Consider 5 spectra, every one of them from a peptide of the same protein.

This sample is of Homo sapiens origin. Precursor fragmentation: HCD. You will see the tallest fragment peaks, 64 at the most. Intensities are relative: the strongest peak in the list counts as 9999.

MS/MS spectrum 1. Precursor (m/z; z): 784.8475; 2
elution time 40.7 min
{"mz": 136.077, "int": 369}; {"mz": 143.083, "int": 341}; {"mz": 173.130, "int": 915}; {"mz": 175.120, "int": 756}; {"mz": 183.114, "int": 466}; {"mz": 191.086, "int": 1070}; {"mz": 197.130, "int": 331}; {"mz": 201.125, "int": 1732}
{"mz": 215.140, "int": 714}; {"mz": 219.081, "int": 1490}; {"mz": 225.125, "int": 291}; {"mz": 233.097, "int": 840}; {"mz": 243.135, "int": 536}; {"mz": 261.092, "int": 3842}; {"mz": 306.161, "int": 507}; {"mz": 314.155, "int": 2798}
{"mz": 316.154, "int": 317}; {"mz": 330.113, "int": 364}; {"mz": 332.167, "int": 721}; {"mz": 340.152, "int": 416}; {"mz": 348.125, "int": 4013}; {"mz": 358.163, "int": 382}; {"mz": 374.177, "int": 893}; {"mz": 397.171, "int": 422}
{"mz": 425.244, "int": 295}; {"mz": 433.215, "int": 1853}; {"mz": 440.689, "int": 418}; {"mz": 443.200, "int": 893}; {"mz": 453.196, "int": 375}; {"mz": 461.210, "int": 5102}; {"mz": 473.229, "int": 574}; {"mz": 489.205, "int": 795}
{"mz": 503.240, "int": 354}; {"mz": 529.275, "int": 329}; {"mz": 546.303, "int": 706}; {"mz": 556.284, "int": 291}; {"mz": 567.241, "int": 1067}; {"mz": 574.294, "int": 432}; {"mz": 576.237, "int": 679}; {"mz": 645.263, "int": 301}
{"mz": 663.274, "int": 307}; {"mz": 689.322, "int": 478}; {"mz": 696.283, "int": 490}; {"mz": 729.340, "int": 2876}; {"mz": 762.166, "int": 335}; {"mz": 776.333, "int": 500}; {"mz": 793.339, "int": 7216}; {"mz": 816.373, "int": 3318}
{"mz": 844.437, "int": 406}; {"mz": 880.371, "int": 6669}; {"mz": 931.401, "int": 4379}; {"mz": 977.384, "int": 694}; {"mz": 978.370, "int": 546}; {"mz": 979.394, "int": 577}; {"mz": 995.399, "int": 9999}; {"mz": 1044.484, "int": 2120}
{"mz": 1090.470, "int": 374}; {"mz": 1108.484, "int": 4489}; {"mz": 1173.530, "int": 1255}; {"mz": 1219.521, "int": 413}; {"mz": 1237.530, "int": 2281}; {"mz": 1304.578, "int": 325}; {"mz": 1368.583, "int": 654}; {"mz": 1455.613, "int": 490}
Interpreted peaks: [(173.130, "a2"), (175.120, "y1"), (183.114, "b2-18"), (191.086, "int(SM-28)"), (201.125, "b2"), (215.140, "int(EI-28)"), (219.081, "int(SM)"), (225.125, "int(EI-18)"), (233.097, "int(ME-28)"), (243.135, "int(EI)"), (261.092, "int(ME)"), (306.161, "y2"), (314.155, "b3-18"), (316.154, "int(IDS)"), (330.113, "int(SME-18)"), (332.167, "b3"), (340.152, "int(EID-18)"), (348.125, "int(SME)"), (358.163, "int(EID)"), (374.177, "int(MEI)"), (397.171, "y6^2"), (433.215, "a4"), (440.689, "y7^2"), (443.200, "b4-18"), (453.196, "y3"), (461.210, "b4"), (489.205, "int(MEID)"), (503.240, "y4-64"), (546.303, "a5"), (556.284, "b5-18"), (567.241, "y4"), (574.294, "b5"), (689.322, "b6"), (696.283, "y5"), (729.340, "y6-64"), (776.333, "precursor-17^2"), (793.339, "y6"), (816.373, "y7-64"), (880.371, "y7"), (931.401, "y8-64"), (977.384, "y8-18"), (978.370, "y8-17"), (995.399, "y8"), (1044.484, "y9-64"), (1090.470, "y9-18"), (1108.484, "y9"), (1173.530, "y10-64"), (1219.521, "y10-18"), (1237.530, "y10"), (1304.578, "y11-64"), (1455.613, "y12")]
Candidates, best first:
* ISMEIDSPENM[Oxidation]MR: very likely

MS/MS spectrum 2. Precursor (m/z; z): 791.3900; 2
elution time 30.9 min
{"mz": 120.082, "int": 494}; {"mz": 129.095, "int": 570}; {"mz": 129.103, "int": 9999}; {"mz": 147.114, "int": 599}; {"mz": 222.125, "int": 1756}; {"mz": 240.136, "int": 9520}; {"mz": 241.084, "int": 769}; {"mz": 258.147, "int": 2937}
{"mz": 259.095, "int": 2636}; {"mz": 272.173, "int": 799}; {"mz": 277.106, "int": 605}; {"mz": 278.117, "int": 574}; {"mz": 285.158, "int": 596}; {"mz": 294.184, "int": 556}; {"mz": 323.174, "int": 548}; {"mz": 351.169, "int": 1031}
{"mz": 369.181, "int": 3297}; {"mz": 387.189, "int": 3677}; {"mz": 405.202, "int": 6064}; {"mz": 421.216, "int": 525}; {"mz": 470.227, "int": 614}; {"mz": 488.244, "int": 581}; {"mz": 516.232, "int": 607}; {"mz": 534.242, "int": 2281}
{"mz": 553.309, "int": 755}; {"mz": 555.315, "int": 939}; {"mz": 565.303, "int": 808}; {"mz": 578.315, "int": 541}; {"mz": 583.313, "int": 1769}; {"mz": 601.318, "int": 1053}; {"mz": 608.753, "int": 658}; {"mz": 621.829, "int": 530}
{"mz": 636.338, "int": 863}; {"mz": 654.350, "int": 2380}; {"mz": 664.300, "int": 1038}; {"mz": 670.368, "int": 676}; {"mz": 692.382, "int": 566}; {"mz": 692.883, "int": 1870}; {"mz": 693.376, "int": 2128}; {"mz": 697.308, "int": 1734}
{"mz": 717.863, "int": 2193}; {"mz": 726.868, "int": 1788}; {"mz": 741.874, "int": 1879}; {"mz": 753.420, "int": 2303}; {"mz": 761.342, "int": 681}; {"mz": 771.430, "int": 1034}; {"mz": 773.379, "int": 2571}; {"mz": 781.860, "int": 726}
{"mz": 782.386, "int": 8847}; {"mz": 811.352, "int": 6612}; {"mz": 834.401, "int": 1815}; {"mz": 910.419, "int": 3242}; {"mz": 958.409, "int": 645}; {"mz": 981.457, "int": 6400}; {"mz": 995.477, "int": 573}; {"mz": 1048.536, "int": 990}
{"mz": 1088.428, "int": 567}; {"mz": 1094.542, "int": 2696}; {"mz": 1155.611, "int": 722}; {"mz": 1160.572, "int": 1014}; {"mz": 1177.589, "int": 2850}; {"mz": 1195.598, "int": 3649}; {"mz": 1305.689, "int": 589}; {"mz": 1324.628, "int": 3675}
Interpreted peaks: [(240.136, "b2-18"), (258.147, "b2"), (259.095, "y2-18"), (277.106, "y2"), (278.117, "int(NY)"), (285.158, "int(AVN)"), (369.181, "b3-18"), (387.189, "b3"), (405.202, "y3"), (470.227, "b4-18"), (488.244, "b4"), (516.232, "y4-18"), (534.242, "y4"), (583.313, "b5-18"), (601.318, "b5"), (654.350, "b6-18"), (697.308, "y5"), (717.863, "b12^2"), (726.868, "y12^2"), (753.420, "b7-18"), (771.430, "b7"), (782.386, "precursor-18^2"), (811.352, "y6"), (910.419, "y7"), (981.457, "y8"), (1048.536, "b9"), (1094.542, "y9"), (1177.589, "b10"), (1195.598, "y10"), (1305.689, "b11"), (1324.628, "y11")]
Candidates, best first:
* EKETLAVNYEKEE: near certain

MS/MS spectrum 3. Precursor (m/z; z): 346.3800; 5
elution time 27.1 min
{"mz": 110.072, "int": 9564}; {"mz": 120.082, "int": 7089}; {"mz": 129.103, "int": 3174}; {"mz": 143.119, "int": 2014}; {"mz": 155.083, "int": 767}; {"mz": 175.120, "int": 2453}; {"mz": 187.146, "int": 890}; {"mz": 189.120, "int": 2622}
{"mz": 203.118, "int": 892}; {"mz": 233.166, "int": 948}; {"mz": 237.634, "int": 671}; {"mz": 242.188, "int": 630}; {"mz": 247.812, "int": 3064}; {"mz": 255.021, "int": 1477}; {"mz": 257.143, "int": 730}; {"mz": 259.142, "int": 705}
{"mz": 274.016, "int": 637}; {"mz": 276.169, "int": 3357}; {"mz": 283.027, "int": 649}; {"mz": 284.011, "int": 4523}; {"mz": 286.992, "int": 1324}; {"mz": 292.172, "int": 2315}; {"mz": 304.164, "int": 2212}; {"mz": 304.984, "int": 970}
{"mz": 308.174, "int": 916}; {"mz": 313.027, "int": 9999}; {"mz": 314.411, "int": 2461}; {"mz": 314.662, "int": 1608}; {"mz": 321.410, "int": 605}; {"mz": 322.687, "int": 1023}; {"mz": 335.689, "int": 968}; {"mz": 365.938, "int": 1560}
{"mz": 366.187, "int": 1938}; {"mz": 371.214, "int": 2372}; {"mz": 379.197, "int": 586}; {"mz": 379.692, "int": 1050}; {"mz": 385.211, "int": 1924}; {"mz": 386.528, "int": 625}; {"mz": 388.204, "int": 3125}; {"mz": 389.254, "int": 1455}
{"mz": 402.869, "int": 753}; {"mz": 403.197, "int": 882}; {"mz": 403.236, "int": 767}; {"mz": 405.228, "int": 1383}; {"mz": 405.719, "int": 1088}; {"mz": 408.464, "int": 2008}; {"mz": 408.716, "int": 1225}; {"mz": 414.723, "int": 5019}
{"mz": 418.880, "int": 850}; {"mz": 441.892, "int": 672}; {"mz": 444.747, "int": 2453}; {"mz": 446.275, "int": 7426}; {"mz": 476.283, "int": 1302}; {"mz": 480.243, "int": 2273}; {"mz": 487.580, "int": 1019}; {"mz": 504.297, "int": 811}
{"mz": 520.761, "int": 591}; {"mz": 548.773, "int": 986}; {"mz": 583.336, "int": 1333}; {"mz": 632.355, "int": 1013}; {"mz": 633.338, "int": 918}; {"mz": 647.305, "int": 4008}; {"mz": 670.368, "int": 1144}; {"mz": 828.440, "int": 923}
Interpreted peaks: [(110.072, "Imm-H"), (155.083, "b2"), (175.120, "y1"), (203.118, "b4^2"), (257.143, "b7^3"), (259.142, "y2-17"), (276.169, "y2"), (292.172, "y5^2"), (308.174, "int(GLH)"), (335.689, "y6^2"), (366.187, "y10^3"), (385.211, "b7^2"), (389.254, "y3"), (405.228, "b4"), (405.719, "y8-18^2"), (414.723, "y8^2"), (441.892, "y12^3"), (446.275, "y4"), (480.243, "y9^2"), (487.580, "y13^3"), (504.297, "b5"), (520.761, "b10-18^2"), (548.773, "y10^2"), (583.336, "y5"), (632.355, "b6"), (670.368, "y6"), (828.440, "y8")]
Candidates, best first:
* PGLHVQHMGTSHGITR: very likely

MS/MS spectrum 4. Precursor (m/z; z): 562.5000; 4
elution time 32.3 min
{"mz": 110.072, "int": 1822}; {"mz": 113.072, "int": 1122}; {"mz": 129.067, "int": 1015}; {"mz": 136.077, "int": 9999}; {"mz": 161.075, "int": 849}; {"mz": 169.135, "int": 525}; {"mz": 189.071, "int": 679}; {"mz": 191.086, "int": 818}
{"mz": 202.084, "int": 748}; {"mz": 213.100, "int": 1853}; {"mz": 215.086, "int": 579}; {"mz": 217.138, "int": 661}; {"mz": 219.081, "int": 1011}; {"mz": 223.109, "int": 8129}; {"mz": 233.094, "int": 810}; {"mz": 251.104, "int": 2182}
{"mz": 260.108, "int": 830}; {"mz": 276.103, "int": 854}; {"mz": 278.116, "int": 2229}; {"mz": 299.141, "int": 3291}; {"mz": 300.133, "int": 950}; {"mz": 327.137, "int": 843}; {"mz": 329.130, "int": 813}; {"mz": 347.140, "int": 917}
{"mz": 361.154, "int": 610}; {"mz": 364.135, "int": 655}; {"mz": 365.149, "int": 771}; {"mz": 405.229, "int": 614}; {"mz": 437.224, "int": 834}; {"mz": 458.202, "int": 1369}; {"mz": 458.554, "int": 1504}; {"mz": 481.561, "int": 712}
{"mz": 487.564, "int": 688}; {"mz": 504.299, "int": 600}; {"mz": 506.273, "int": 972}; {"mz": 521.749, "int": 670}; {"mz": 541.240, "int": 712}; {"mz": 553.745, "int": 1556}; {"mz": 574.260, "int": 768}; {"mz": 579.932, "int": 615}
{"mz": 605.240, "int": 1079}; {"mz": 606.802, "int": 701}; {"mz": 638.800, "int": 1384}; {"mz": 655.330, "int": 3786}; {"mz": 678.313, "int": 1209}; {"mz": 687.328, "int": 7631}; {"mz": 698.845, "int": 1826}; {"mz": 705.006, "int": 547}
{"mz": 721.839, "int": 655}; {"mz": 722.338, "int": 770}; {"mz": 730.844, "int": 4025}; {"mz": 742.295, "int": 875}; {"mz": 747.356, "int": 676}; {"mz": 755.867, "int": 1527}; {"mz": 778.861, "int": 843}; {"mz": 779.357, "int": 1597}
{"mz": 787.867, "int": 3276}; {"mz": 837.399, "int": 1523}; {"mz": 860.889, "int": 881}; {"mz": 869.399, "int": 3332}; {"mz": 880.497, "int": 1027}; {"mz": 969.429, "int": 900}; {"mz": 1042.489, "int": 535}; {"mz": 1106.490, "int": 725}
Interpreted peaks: [(110.072, "Imm-H"), (129.067, "b2"), (136.077, "Imm-Y"), (161.075, "int(GM-28)"), (189.071, "int(GM)"), (191.086, "int(MS-28)"), (202.084, "int(NS)"), (213.100, "y2"), (219.081, "int(MS)"), (223.109, "int(SY-28)"), (233.094, "int(SY-18)"), (251.104, "int(SY)"), (260.108, "b3"), (276.103, "int(GMS)"), (278.116, "int(YN)"), (299.141, "int(YY-28)"), (300.133, "y3"), (327.137, "int(YY)"), (329.130, "b4-18"), (347.140, "b4"), (365.149, "int(YNS)"), (405.229, "int(PGLH)"), (458.202, "y5"), (458.554, "y13^3"), (487.564, "y14^3"), (504.299, "int(PGLHV)"), (521.749, "y10-64^2"), (541.240, "y6-64"), (553.745, "y10^2"), (579.932, "y16^3"), (605.240, "y6"), (606.802, "y12-64^2"), (638.800, "y12^2"), (655.330, "y13-64^2"), (687.328, "y13^2"), (698.845, "y14-64^2"), (721.839, "y14-18^2"), (722.338, "y14-17^2"), (730.844, "y14^2"), (742.295, "y7"), (755.867, "y15-64^2"), (778.861, "y15-18^2"), (779.357, "y15-17^2"), (787.867, "y15^2"), (837.399, "y16-64^2"), (860.889, "y16-17^2"), (869.399, "y16^2"), (969.429, "y9"), (1042.489, "y10-64"), (1106.490, "y10")]
Candidates, best first:
* AGMSYYNSPGLHVQHM[Oxidation]GTSHG: near certain

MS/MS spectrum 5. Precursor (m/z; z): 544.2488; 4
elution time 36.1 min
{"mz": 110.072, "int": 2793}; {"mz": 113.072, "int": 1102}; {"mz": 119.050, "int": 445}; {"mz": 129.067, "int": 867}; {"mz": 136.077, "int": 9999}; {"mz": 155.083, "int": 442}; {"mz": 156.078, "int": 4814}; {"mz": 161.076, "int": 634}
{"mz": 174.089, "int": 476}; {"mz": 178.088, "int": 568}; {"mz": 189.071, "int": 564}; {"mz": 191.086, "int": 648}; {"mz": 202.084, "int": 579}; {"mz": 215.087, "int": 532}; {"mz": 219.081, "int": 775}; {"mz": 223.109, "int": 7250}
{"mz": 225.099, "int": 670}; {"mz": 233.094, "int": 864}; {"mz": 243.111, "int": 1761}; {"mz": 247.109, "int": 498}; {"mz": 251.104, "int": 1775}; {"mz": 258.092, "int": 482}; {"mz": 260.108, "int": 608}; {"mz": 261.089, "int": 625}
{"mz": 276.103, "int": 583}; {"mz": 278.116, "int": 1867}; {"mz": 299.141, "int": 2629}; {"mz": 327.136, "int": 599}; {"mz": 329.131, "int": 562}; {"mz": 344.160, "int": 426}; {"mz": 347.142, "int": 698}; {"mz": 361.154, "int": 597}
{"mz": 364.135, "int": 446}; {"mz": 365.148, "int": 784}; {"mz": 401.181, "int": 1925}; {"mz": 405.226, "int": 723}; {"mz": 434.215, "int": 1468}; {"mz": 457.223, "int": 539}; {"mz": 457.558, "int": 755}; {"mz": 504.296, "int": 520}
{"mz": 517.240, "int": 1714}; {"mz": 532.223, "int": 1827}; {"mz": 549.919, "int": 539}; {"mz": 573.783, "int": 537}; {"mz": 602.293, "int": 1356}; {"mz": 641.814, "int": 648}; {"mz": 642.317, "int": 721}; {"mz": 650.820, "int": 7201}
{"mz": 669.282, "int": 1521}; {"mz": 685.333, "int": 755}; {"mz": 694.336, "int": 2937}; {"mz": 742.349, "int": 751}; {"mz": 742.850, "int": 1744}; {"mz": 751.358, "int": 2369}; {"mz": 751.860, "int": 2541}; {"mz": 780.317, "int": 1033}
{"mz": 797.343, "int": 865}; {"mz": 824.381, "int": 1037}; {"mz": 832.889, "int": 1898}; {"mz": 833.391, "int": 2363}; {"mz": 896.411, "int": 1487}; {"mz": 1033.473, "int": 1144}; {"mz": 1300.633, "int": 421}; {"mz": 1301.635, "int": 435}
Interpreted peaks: [(110.072, "Imm-H"), (129.067, "b2"), (136.077, "Imm-Y"), (155.083, "int(PG)"), (156.078, "y1"), (161.076, "int(GM-28)"), (174.089, "int(NS-28)"), (189.071, "int(GM)"), (191.086, "int(MS-28)"), (202.084, "int(NS)"), (219.081, "int(MS)"), (223.109, "int(SY-28)"), (225.099, "y2-18"), (233.094, "int(SY-18)"), (243.111, "y2"), (251.104, "int(SY)"), (258.092, "int(GMS-18)"), (260.108, "b3"), (276.103, "int(GMS)"), (278.116, "int(YN)"), (299.141, "int(YY-28)"), (327.136, "int(YY)"), (329.131, "b4-18"), (344.160, "y3"), (347.142, "b4"), (365.148, "int(YNS)"), (401.181, "y4"), (405.226, "int(PGLH)"), (434.215, "y12^3"), (504.296, "int(PGLHV)"), (517.240, "y9^2"), (532.223, "y5"), (573.783, "y10^2"), (602.293, "y11^2"), (641.814, "y12-18^2"), (642.317, "y12-18^2 M+1"), (650.820, "y12^2"), (669.282, "y6"), (685.333, "y13-18^2"), (694.336, "y13^2"), (742.349, "y14-18^2"), (742.850, "y14-17^2"), (751.358, "y14^2"), (751.860, "y14^2 M+1"), (780.317, "y7-17"), (797.343, "y7"), (824.381, "y15-17^2"), (832.889, "y15^2"), (833.391, "y15^2 M+1"), (896.411, "y8"), (1033.473, "y9"), (1300.633, "y12"), (1301.635, "y12 M+1")]
Candidates, best first:
* AGMSYYNSPGLHVQHMGTSH: near certain

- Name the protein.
  Coiled-coil domain-containing protein 6 (CCDC6, Q16204).

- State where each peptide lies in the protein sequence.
  EKETLAVNYEKEE (126-138), ISMEIDSPENMMR (248-260), AGMSYYNSPGLHVQHMGTSH (388-407), AGMSYYNSPGLHVQHMGTSHG (388-408), PGLHVQHMGTSHGITR (396-411).

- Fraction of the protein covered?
  They account for 50 of the protein's 474 residues (11%).